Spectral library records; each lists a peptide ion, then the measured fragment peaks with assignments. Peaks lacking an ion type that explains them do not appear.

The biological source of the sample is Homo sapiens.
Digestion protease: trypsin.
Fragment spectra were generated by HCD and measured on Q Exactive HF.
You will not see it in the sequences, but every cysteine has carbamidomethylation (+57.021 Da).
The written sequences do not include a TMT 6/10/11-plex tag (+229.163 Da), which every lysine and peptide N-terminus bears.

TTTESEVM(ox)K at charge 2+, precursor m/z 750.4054
230.170|73 "tag ion"; 303.223|12 "a1"; 331.217|18 "b1"; 376.276|21 "y1"; 404.271|4 "a2"; 432.265|12 "b2";
459.313|27 "y2-CH4SO"; 505.318|4 "a3"; 523.313|3 "y2"; 533.313|9 "b3"; 558.381|13 "y3-CH4SO"; 634.360|9 "a4";
662.356|20 "b4"; 687.423|7 "y4-CH4SO"; 718.405|100 "prec-CH4SO++"; 731.376|3 "b5-H2O"; 774.455|17 "y5-CH4SO"; 850.434|14 "a6";
860.420|5 "b6-H2O"; 878.430|41 "b6"; 903.499|6 "y6-CH4SO"; 949.504|23 "a7"; 977.498|18 "b7"; 1004.546|9 "y7-CH4SO";
1060.536|8 "b8-CH4SO"; 1105.593|10 "y8-CH4SO"
Reliability: very strong, 99%

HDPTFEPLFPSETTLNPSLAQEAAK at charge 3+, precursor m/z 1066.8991
120.081|25 "F immonium"; 157.097|8 "internal PS-CO"; 167.082|20 "internal PS-H2O"; 183.149|14 "internal PL-CO"; 185.092|26 "internal PS"; 211.144|12 "internal PL";
212.103|4 "internal NP"; 227.103|4 "internal EP"; 230.170|34 "tag ion"; 280.166|9 "internal PSL-H2O"; 296.124|23 "internal DPT-H2O"; 298.176|10 "internal PSL";
314.135|17 "internal DPT"; 331.676|12 "b4-H2O++"; 339.234|4 "a1"; 340.682|7 "b4++"; 358.213|5 "internal PLF"; 367.229|18 "b1";
369.213|4 "internal PSLA"; 374.171|8 "internal FEP"; 376.276|37 "y1"; 400.219|4 "internal SLAQ"; 405.211|5 "b5-H2O++"; 414.216|5 "b5++";
415.183|9 "internal PSET"; 447.313|31 "y2"; 475.219|5 "internal PTFE"; 478.737|17 "b6++"; 482.256|100 "b2"; 518.350|39 "y3";
527.264|42 "b7++"; 583.806|9 "b8++"; 629.382|7 "y4-H2O"; 647.393|28 "y4"; 662.346|8 "b4-H2O"; 680.356|21 "b4";
757.440|4 "y5-H2O"; 758.422|10 "y5-NH3"; 775.451|22 "y5"; 799.430|10 "a5"; 827.425|21 "b5"; 846.488|34 "y6";
928.473|12 "a6"; 956.468|71 "b6"; 959.573|10 "y7"; 1046.605|9 "y8"; 1053.521|6 "b7"; 1138.610|12 "a8";
1143.657|48 "y9"; 1166.605|24 "b8"; 1257.700|10 "y10"; 1285.678|12 "a9"; 1313.673|30 "b9"
Reliability: very strong, 99%

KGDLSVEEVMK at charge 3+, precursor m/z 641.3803
201.123|4 "internal LS"; 230.170|53 "tag ion"; 259.093|4 "internal EE"; 376.276|32 "y1"; 380.242|100 "b3++"; 436.784|14 "b4++";
471.295|11 "b5-H2O++"; 480.300|42 "b5++"; 507.316|39 "y2"; 529.834|14 "b6++"; 587.429|5 "b1"; 594.356|27 "b7++";
606.385|21 "y3"; 658.877|29 "b8++"; 708.410|4 "b9++"; 735.427|14 "y4"; 759.476|19 "b3"; 846.459|4 "y5-H2O";
864.469|15 "y5"; 872.562|6 "b4"; 931.597|4 "a5"; 959.593|9 "b5"; 963.538|5 "y6"; 1050.570|4 "y7";
1163.654|5 "y8"; 1187.705|4 "b7"; 1316.747|7 "b8"
Reliability: very strong, 99%

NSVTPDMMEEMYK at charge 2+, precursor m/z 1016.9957
136.076|5 "Y immonium"; 213.087|12 "internal PD"; 230.170|100 "tag ion"; 261.090|4 "internal ME"; 314.135|5 "internal TPD"; 316.218|16 "a1";
344.127|14 "internal PDM"; 344.213|43 "b1"; 376.276|36 "y1"; 390.133|5 "internal MEE"; 403.250|35 "a2"; 413.234|10 "b2-H2O";
431.245|87 "b2"; 445.175|3 "internal TPDM"; 475.168|4 "internal PDMM"; 502.319|35 "a3"; 512.303|12 "b3-H2O"; 530.314|54 "b3";
539.339|29 "y2"; 603.367|12 "a4"; 604.211|4 "internal PDMME"; 613.350|6 "b4-H2O"; 631.361|42 "b4"; 670.380|23 "y3";
733.252|6 "internal PDMMEE"; 781.411|4 "y4-H2O"; 799.421|18 "y4"; 826.413|3 "b6-NH3"; 843.441|30 "b6"; 928.465|10 "y5";
974.482|12 "b7"; 1059.505|7 "y6"; 1105.520|4 "b8"; 1190.546|12 "y7"; 1234.564|4 "b9"; 1305.578|3 "y8";
1363.608|6 "b10"; 1402.627|17 "y9"; 1503.674|5 "y10"
Reliability: very strong, 99%